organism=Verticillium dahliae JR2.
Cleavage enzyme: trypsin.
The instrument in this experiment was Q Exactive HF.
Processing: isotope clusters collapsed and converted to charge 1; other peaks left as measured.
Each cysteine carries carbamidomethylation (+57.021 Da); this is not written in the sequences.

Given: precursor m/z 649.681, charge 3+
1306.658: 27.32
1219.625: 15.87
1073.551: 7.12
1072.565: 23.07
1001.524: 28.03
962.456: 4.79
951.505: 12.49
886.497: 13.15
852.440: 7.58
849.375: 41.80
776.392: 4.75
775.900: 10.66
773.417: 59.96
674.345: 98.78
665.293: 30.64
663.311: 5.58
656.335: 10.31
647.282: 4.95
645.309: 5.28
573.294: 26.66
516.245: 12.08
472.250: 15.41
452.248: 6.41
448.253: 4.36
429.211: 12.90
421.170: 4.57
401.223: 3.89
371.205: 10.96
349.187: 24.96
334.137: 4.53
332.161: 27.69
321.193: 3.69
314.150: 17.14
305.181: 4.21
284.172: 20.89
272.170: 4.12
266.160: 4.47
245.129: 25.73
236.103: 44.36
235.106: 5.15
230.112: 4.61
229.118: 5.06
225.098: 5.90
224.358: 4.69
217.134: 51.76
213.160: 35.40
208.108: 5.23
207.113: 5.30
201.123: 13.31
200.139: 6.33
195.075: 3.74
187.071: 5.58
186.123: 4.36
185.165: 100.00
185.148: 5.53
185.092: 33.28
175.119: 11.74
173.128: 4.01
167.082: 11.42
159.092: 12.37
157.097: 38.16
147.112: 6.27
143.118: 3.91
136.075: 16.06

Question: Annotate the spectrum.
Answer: [(147.112, "y1"), (157.097, "internal PS-CO"), (167.082, "internal PS-H2O"), (173.128, "internal VT-CO"), (185.092, "internal PS"), (185.165, "a2"), (187.071, "internal AD"), (201.123, "internal VT"), (207.113, "internal FS-CO"), (213.160, "b2"), (217.134, "internal PF-CO"), (225.098, "internal SH"), (229.118, "internal DI"), (235.106, "internal FS"), (245.129, "internal PF"), (266.160, "y2-H2O"), (284.172, "y2"), (314.150, "internal SPF-H2O"), (332.161, "internal SPF"), (334.137, "internal FAD"), (371.205, "y3"), (421.170, "internal SFAD"), (429.211, "internal PSPF"), (472.250, "y4"), (516.245, "internal PSPFS"), (573.294, "y5"), (656.335, "y6-H2O"), (663.311, "internal PSPFSF"), (665.293, "internal PFSFAD"), (674.345, "y6"), (773.417, "y7"), (775.900, "y14²⁺"), (886.497, "y8"), (1001.524, "y9"), (1072.565, "y10"), (1219.625, "y11"), (1306.658, "y12")]

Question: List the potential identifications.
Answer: VLPSPFSFADIVTTTSHK [near certain]

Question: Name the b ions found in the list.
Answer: b2.

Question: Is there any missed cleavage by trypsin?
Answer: Missed cleavages: none.

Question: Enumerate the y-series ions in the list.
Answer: y1, y2, y3, y4, y5, y6, y7, y8, y9, y10, y11, y12 and y14.

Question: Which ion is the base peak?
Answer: m/z: 185.165 | Ion: a2 | Description: the first 2 residues (VL), charge 1+, minus CO